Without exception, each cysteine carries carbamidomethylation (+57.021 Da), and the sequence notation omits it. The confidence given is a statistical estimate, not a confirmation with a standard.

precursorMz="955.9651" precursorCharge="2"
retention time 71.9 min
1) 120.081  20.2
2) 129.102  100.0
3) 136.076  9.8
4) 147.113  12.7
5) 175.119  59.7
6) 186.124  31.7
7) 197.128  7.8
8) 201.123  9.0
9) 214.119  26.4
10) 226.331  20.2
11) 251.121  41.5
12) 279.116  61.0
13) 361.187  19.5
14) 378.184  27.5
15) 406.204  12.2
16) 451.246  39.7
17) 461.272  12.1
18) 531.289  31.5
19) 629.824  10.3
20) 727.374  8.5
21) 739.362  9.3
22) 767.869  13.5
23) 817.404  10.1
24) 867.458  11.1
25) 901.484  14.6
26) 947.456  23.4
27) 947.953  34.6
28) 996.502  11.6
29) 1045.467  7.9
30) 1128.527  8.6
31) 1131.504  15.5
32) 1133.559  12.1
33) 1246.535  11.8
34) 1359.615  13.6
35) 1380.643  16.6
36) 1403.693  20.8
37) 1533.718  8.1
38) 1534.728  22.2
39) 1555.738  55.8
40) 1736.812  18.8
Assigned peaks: 175.12 is y1, 451.25 is y7 2+, 947.95 is parent-NH3 2+ 13C, 186.12 is a2, 531.29 is y4, 214.12 is b2, 947.46 is parent-NH3 2+, 120.08 is immonium F, 361.19 is b3, 1736.81 is b14, 1380.64 is b11, 901.48 is y7, 629.82 is y10 2+, 136.08 is immonium Y, 1128.53 is y9-NH3, 1533.72 is y12-NH3
Rank 1: NVFYELEDVRDIQDR (fairly high)
PTMs: none; Elemental formula: C83H127N23O29; Calculated mass: 1909.9170 Da; Intensity explained: 41%; Order not fixed by the main ion series: N1-V2, Y4-E5, L6-D8, V9-D11, I12-D14

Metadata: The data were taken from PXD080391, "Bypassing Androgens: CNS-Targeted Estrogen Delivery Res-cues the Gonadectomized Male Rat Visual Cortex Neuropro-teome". Organism of origin: Rattus norvegicus. Experimental condition: strain: Brown Norway; material: visual cortex; treatment: orchiectomy. enzyme=trypsin. Which instrument? Orbitrap Exploris 480.